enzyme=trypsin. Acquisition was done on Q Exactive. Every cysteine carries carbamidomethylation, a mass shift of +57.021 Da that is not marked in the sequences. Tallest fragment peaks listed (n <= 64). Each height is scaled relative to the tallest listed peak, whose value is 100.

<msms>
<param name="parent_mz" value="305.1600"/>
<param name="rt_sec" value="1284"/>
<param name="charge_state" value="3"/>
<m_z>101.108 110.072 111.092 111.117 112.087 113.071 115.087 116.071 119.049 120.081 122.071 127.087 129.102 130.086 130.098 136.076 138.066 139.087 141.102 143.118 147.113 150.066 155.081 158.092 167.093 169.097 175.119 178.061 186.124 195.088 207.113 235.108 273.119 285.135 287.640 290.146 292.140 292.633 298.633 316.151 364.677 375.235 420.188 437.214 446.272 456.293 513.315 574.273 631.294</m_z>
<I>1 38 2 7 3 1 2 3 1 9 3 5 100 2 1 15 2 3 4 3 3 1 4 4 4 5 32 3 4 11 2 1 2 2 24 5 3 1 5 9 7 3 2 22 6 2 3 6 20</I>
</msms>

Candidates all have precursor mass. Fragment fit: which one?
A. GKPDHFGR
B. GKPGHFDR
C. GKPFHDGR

B, namely GKPGHFDR.

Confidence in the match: 0.99
Fragment matches: imm. K at 101.108 | imm. H at 110.072 | imm. R-17 at 112.087 | imm. F at 120.081 | int. PG-28 at 127.087 | int. PG at 155.081 | y1-17 at 158.092 | int. GH-28 at 167.093 | b2-17 at 169.097 | y1 at 175.119 | b2 at 186.124 | int. GH at 195.088 | y2-17 at 273.119 | int. HF at 285.135 | y4^2 at 287.640 | y2 at 290.146 | int. PGH at 292.140 | y5^2 at 316.151 | y6^2 at 364.677 | y3-17 at 420.188 | y3 at 437.214 | y4 at 574.273 | y5 at 631.294